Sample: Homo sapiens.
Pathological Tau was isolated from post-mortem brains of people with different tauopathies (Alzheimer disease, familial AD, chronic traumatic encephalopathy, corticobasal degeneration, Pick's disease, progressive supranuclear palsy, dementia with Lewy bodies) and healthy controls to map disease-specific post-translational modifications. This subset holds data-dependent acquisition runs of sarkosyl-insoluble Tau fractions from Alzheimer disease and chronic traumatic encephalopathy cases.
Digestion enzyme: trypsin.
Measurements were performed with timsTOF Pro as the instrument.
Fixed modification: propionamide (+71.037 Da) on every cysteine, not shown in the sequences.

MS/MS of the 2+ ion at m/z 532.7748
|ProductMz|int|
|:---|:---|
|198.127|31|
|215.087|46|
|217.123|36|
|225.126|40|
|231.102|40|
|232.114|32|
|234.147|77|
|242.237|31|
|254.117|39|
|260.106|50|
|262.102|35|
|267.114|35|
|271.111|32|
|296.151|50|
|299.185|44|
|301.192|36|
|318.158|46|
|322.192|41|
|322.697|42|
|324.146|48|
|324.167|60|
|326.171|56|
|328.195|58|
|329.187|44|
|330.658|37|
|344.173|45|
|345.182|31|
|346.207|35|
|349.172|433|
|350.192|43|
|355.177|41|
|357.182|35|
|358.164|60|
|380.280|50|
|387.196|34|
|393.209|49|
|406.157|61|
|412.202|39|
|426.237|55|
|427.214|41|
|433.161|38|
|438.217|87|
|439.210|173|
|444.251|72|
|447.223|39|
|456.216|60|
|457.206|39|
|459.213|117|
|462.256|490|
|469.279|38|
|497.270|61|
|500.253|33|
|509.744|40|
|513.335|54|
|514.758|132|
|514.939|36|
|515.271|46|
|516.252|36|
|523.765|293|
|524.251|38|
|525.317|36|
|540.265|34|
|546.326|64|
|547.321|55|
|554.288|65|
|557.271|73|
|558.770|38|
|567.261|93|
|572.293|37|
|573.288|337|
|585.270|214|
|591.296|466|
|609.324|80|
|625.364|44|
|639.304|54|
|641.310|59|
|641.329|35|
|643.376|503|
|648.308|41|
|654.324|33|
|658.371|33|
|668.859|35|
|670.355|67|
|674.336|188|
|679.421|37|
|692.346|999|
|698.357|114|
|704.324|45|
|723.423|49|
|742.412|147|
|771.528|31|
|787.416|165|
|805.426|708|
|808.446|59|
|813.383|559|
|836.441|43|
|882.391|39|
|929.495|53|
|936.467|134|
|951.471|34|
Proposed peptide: QMLTEIDSK (prob. 0.99)
Modifications: none; Error: +12.3 ppm; Share of listed intensity explained: 55%; Bond coverage: 7 of 8; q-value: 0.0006; Protein: Dystonin (DST, Q03001); Species: Homo sapiens
Ion assignments: 232.114 = a2+; 234.147 = y2+; 260.106 = b2+; 296.151 = y5++; 349.172 = y3+; 355.177 = b3-H2O+; 444.251 = y4-H2O+; 457.206 = b4-NH3+; 462.256 = y4+; 523.765 = p-H2O++; 524.251 = p-NH3++; 573.288 = y5-H2O+; 585.270 = b5-H2O+; 591.296 = y5+; 674.336 = y6-H2O+; 692.346 = y6+; 698.357 = b6-H2O+; 787.416 = y7-H2O+; 805.426 = y7+; 813.383 = b7-H2O+; 936.467 = y8+